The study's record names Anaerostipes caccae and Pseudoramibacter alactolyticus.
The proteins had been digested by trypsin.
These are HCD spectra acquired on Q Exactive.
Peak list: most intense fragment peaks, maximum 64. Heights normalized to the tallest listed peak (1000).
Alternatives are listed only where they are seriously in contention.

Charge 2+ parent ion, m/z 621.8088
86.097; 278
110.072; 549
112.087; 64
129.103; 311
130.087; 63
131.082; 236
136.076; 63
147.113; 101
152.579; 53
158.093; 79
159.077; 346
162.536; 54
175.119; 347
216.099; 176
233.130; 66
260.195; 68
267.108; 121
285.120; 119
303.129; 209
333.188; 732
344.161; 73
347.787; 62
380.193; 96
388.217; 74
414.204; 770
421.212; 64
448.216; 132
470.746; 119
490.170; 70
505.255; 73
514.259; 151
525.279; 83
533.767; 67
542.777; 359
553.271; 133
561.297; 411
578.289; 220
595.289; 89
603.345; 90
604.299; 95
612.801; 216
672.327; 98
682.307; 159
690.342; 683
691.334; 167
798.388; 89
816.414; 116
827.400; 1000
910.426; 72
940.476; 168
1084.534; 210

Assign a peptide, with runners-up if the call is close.
SAGSLHEIDGTR [confident]

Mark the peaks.
mz,ion
827.400,y(7)
414.204,y(7)++
333.188,y(3)
690.342,y(6)
110.072,immonium H
561.297,y(5)
542.777,y(10)++
175.119,y(1)
159.077,b(2)
86.097,immonium L/I
131.082,a(2)
578.289,y(11)++
612.801,precursor-H2O++
1084.534,y(10)
303.129,b(4)
216.099,b(3)
940.476,y(8)
682.307,b(7)
514.259,y(9)++
553.271,b(6)
448.216,y(4)
267.108,internal HE
470.746,y(8)++
285.120,b(4)-H2O
672.327,y(6)-H2O
380.193,internal LHE
525.279,a(6)
158.093,y(1)-NH3
505.255,y(9)-H2O++
910.426,b(9)
533.767,y(10)-H2O++
112.087,immonium R-NH3

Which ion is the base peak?
The peak at m/z 827.400 comes from y(7), that is, the last 7 residues (HEIDGTR), charge 1+.